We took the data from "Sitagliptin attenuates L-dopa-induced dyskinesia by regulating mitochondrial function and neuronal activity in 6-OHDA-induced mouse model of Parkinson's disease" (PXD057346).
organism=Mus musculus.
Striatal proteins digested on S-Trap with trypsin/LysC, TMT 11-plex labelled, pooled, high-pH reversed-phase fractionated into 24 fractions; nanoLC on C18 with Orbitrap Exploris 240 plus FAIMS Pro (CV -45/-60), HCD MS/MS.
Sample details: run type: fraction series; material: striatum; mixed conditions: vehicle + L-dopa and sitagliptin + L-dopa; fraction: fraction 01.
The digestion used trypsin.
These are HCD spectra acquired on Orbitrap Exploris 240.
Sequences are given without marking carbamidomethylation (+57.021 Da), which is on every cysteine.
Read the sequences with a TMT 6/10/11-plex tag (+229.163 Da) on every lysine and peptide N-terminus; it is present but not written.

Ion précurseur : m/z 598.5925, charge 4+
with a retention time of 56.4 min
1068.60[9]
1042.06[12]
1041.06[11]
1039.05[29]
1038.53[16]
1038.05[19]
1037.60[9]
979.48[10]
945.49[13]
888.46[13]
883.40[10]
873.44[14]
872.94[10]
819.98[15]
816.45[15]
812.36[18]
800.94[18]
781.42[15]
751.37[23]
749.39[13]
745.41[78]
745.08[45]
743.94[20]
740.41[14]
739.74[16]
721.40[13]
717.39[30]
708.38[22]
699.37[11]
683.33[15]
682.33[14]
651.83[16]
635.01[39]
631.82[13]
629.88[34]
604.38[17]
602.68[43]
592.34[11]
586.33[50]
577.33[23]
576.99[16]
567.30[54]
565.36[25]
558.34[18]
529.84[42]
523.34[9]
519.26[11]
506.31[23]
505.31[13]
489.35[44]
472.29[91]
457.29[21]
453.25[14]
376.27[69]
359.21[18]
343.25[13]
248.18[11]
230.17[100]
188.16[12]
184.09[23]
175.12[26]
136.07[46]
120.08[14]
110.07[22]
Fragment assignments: [(376.27, "y1 +K"), (489.35, "y2 +I"), (604.38, "y3 +D"), (529.84, "y5^2 +PK"), (565.36, "y6^2 +A"), (629.88, "y7^2 +E"), (743.94, "y9^2 +LD"), (602.68, "y11^3 +YR"), (343.25, "b1 +L"), (457.29, "b2 +N"), (586.33, "b3 +E"), (749.39, "b4 +Y"), (453.25, "b5^2 +R"), (567.30, "b7^2 +LD"), (631.82, "b8^2 +E"), (635.01, "b12^3"), (888.46, "b5-NH3"), (558.34, "a3"), (721.40, "a4"), (136.07, "imm(Y)"), (230.17, "intact tag")]
Best match: LNEYRLDEAPKDIK
ID confidence: 0.99
Also possible: none in contention
Chemical formula: C99[13C]12H182N23[15N]3O31 | Mass error: -15.4 ppm | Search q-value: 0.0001 | Protein: Ubiquitin-like modifier-activating enzyme ATG7 (Atg7, Q9D906) | Neutral mass: 2390.341 Da | Stretches of unproven order: L6-D7, P10-K11